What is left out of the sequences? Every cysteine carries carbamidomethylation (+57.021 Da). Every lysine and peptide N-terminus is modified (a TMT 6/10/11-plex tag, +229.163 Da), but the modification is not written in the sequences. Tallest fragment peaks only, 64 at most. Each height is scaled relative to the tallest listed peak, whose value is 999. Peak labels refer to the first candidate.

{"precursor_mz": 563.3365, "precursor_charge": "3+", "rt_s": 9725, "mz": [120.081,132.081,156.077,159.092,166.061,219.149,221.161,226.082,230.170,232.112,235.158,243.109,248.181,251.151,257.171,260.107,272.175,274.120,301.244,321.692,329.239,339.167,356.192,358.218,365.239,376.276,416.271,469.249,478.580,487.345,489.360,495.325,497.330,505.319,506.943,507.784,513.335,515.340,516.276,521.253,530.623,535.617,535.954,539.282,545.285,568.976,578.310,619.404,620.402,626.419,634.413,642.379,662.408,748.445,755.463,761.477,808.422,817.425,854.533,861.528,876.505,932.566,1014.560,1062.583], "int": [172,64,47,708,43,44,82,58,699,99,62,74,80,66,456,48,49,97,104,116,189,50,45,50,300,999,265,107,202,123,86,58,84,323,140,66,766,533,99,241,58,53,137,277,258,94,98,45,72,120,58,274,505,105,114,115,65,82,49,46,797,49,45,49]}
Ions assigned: 376.276 [y1] | 513.335 [y2] | 257.171 [y2^2] | 626.419 [y3] | 329.239 [b1] | 416.271 [b2] | 515.340 [b3] | 662.408 [b4] | 761.477 [b5] | 876.505 [b6] | 1062.583 [b7] | 495.325 [y2-18] | 497.330 [b3-18] | 301.244 [a1] | 487.345 [a3] | 634.413 [a4] | 251.151 [int IH] | 120.081 [imm(F)] | 159.092 [imm(W)] | 230.170 [intact tag]
Ranking:
* VSVFVDWIHK - secure, 99%
PTMs: only the fixed ones
Calculated mass: 1686.9863 Da
Mass error: +0.8 ppm
Backbone bonds with an ion: 9 of 9
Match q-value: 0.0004

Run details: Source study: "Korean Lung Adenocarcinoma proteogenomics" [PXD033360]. The specimen is from Homo sapiens. Conditions of this sample: material: lung tissue; clinical group: never-smoker lung adenocarcinoma without EGFR or ALK alteration; extract: tryptic peptides, high-pH reversed-phase fraction, global proteome; fraction: 3. enzyme=trypsin. Fragment spectra were generated by HCD and measured on Q Exactive.